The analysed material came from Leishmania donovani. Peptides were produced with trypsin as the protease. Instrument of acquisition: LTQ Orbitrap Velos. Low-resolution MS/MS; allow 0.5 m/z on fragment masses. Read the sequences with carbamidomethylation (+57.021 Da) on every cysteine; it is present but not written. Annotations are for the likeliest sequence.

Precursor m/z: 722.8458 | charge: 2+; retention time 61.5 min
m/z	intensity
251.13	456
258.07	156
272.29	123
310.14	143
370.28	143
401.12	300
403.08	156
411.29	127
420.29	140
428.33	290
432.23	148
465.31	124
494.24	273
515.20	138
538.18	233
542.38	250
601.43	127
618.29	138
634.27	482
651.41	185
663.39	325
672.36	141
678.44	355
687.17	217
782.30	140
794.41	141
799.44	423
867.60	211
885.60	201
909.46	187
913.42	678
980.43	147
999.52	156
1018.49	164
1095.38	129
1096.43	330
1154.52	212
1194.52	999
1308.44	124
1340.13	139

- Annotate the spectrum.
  [(1194.52, "y12"), (251.13, "b2"), (663.39, "y7"), (1154.52, "b11"), (909.46, "y9"), (651.41, "b6"), (980.43, "y10"), (794.41, "y8"), (420.29, "y4"), (782.30, "b7"), (1095.38, "y11"), (465.31, "b4")]

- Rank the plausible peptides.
  HLVDADMTAAESGK (prob. 0.99)

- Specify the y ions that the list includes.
  y4, y7, y8, y9, y10, y11 and y12.

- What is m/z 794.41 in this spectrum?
  That's y8 at m/z 794.41, in other words the last 8 residues (MTAAESGK), charge 1+.

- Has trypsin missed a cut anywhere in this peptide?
  It has none.

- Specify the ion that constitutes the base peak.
  The ion y12 gives the peak at m/z 1194.52; it corresponds to the last 12 residues (VDADMTAAESGK), charge 1+.